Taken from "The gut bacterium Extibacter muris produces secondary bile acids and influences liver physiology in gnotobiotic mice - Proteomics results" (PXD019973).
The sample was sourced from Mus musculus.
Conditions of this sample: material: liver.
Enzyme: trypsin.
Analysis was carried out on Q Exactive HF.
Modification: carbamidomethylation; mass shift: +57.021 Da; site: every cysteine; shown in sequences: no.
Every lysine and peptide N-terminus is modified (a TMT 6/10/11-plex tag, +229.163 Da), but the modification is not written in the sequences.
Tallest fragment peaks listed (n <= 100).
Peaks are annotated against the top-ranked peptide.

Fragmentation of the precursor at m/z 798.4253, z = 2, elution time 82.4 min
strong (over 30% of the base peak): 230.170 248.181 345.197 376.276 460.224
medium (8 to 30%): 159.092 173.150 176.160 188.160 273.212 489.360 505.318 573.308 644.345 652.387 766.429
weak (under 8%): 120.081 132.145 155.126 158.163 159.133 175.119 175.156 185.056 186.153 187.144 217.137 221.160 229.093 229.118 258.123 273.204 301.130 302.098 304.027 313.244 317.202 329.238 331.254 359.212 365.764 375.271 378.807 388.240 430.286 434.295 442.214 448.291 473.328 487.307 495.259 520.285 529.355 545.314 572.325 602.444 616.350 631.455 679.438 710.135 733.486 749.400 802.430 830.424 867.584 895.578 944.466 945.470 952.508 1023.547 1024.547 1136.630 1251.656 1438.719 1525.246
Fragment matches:
y1 +K	376.276
y2 +E	505.318
y3 +F	652.387
y4 +N	766.429
y5 +W	952.508
y6 +A	1023.547
y7 +I	1136.630
y8 +D	1251.656
b1 +N[Deamidated]	345.197
b2 +D	460.224
b3 +I	573.308
b4 +A	644.345
b5 +W	830.424
b6 +N	944.466
y2-H2O	487.307
y4-NH3	749.400
b2-H2O	442.214
a1	317.202
a3	545.314
a4	616.350
a5	802.430
DI internal	229.118
AW internal	258.123
WN internal	301.130
imm(F)	120.081
imm(W)	159.092
cleaved tag	230.170
b6 13C	945.470
y6 13C	1024.547
Best match: N[Deamidated]DIAWNFEK
Estimated confidence: secure, 99%
Other candidates: nothing close
Modified residues: deamidation on N1
Molecular formula: C68[13C]8H112N14[15N]2O21
Calculated monoisotopic mass: 1594.8397 Da
Precursor mass error: -2.3 ppm
Matched intensity: 64%
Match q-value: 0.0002
Source protein: Glutathione peroxidase 1 (Gpx1, P11352)
Residues: 156-164
Residues whose order the peaks leave open: none